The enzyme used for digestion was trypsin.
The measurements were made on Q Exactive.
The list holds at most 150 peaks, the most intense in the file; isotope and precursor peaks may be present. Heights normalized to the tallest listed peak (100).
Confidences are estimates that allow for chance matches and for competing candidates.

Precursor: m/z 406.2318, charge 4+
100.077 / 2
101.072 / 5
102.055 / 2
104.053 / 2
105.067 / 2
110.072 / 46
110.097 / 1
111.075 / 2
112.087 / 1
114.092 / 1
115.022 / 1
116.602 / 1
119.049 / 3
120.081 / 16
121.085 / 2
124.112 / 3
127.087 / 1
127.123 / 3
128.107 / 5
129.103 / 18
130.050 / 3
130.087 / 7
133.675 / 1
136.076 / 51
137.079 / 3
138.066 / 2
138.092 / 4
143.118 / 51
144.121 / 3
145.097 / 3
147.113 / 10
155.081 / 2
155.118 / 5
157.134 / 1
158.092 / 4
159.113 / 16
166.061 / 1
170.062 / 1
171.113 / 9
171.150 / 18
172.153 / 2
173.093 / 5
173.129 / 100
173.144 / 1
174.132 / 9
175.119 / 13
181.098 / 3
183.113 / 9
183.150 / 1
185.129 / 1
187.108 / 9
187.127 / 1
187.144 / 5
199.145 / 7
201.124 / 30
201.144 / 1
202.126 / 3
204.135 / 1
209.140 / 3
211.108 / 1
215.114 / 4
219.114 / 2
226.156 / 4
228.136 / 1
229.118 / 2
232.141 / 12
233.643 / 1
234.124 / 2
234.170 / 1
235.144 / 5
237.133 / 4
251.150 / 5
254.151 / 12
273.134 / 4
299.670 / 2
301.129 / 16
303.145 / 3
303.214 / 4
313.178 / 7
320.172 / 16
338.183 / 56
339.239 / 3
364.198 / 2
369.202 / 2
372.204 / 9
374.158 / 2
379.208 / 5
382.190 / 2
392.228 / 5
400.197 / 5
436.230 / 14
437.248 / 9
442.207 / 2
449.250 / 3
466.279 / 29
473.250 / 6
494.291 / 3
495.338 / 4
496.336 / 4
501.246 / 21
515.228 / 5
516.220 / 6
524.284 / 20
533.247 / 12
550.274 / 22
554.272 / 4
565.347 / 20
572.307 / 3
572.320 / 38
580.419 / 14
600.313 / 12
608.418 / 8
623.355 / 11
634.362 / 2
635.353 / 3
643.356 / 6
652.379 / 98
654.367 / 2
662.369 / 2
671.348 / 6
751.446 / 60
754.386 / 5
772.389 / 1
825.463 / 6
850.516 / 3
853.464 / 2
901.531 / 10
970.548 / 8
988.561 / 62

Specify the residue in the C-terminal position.
K, that is, lysine.

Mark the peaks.
147.113 y1 +K | 303.214 y2 +R | 466.279 y3 +Y | 233.643 y3(2+) | 565.347 y4 +V | 652.379 y5 +S | 751.446 y6 +V | 251.150 y6(3+) | 850.516 y7 +V | 201.124 b2 +SI | 338.183 b3 +H | 501.246 b4 +Y | 600.313 b5 +V | 671.348 b6 +A | 772.389 b7 +T | 970.548 b9 +VV | 129.103 y1-H2O | 130.087 y1-NH3 | 449.250 y3-NH3 | 634.362 y5-H2O | 635.353 y5-NH3 | 183.113 b2-H2O | 320.172 b3-H2O | 754.386 b7-H2O | 853.464 b8-H2O | 173.129 a2 | 473.250 a4 | 572.320 a5 | 643.356 a6 | 143.118 int(VA-CO) | 145.097 int(AT-CO) | 155.081 int(AT-H2O) | 159.113 int(VS-CO) | 171.113 int(VA) | 171.150 int(VV-CO) | 173.093 int(AT) | 187.108 int(VS) | 199.145 int(VV) | 273.134 int(HY-CO) | 301.129 int(HY) | 400.197 int(HYV) | 110.072 imm. H | 112.087 imm. R-NH3 | 136.076 imm. Y | 111.075 imm. H M+1 | 137.079 imm. Y M+1 | 144.121 int(VA-CO) M+1 | 172.153 int(VV-CO) M+1 | 174.132 a2 M+1 | 202.126 b2 M+1

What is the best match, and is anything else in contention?
SIHYVATVVSVYRK (0.99)

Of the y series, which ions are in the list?
y1, y2, y3, y4, y5, y6 and y7.

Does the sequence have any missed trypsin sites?
Uncut after R13; total 1.

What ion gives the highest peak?
Peak at m/z 173.129, assigned a2: the first 2 residues (SI), charge 1+, minus CO.